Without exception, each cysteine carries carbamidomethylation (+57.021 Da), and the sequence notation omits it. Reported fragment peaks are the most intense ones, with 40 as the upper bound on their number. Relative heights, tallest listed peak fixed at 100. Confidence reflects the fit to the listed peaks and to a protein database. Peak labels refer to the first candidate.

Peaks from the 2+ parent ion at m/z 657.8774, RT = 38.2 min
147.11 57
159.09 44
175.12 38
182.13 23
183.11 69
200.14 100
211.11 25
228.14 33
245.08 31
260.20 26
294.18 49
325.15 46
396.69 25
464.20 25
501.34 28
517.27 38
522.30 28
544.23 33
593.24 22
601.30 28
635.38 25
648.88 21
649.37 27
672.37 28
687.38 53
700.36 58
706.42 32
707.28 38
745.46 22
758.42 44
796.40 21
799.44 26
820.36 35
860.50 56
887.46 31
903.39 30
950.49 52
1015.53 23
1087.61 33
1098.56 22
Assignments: 147.11 [y1 +K] | 260.20 [y2 +L] | 501.34 [y4 +IQ] | 745.46 [y6 +MI] | 860.50 [y7 +D] | 1087.61 [y9 +NI] | 228.14 [b2 +QV] | 211.11 [b2-NH3] | 325.15 [b3-NH3] | 796.40 [b7-H2O] | 200.14 [a2] | 648.88 [precursor-H2O²⁺] | 649.37 [precursor-NH3²⁺]
First choice: QVNIDMIIQLK
P(correct): 99%
Formula: C58H103N15O17S
Calculated monoisotopic mass: 1313.7377 Da
Share of listed intensity explained: 34%
Neutral mass: 1313.740 Da
Further peaks fit a co-eluting peptide: YYHENLTVDEALDIFK [z=3] - 294.18 [y2] | 464.20 [b3] | 522.30 [y4] | 593.24 [b4] | 635.38 [y5] | 706.42 [y6] | 707.28 [b5] | 820.36 [b6] | 950.49 [y8]

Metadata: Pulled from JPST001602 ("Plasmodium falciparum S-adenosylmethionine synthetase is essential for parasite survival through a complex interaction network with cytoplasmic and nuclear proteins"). Sample conditions: organism: Plasmodium falciparum; strain: NF54; extract: streptavidin pull-down of biotinylated proteins; method: nanoLC-MS/MS Orbitrap Exploris 480 DDA positive mode. Protein cleavage by trypsin. Tandem mass spectra were obtained by HCD.